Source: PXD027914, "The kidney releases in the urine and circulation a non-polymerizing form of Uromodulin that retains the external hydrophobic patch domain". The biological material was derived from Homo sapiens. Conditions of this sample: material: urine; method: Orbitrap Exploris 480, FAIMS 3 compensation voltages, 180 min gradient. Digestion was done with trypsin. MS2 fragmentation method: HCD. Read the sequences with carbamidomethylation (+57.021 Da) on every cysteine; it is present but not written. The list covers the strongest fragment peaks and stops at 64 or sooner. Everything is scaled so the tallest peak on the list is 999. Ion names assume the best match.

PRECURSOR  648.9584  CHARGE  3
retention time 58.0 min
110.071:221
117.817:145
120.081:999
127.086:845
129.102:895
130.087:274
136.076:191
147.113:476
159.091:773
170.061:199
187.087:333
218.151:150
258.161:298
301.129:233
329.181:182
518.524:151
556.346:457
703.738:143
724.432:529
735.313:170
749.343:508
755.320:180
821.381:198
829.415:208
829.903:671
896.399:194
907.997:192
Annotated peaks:
mz,ion
147.11,y1+
218.15,y2+
749.34,y7+
896.40,y8+
301.13,b2+
735.31,b6+
129.10,y1-H2O+
130.09,y1-NH3+
329.18,y3-H2O+
110.07,immonium H
120.08,immonium F
136.08,immonium Y
Interpretation: YHSEAFTVNFGDTEEAK
Probability: 90%
Calculated monoisotopic mass: 1943.8537 Da; Intensity explained: 46%; Cleavages seen: 6 of 16; Source protein: Alpha-1-antitrypsin (SERPINA1, P01009); Measured neutral mass: 1943.853 Da; Peptide ends: one end was not made by the enzyme